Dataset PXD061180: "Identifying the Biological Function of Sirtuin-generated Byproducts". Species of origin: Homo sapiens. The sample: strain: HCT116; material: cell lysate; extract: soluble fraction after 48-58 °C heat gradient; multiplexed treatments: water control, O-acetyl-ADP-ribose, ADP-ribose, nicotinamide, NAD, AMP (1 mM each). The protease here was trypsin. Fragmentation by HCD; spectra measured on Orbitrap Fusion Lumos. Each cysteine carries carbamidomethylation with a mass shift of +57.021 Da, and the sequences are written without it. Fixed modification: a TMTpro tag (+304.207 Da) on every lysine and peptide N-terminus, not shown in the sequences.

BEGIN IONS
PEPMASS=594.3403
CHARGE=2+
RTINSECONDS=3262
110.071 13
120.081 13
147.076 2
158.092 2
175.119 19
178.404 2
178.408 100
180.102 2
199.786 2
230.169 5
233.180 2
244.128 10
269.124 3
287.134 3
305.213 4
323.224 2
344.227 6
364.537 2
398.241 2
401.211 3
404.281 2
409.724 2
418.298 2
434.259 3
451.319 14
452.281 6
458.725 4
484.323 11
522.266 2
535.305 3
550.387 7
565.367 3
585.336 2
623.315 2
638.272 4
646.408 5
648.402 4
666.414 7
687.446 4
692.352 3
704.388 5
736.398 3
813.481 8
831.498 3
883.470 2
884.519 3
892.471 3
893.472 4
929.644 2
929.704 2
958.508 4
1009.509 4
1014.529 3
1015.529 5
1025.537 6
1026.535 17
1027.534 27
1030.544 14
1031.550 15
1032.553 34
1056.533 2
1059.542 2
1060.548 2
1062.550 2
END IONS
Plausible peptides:
- FLTFAER | 99%
Theoretical neutral mass: 1186.6671 Da
Mass error: -0.9 ppm
Cleavages seen: 6 of 6
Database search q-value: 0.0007
Protein's organism: Homo sapiens
Assigned peaks:
- 175.119: y1
- 522.266: y4
- 623.315: y5
- 736.398: y6
- 452.281: b1
- 565.367: b2
- 666.414: b3
- 813.481: b4
- 884.519: b5
- 158.092: y1-NH3
- 287.134: y2-NH3
- 648.402: b3-H2O
- 585.336: p-H2O++
- 120.081: Imm-F
- 305.213: cleaved tag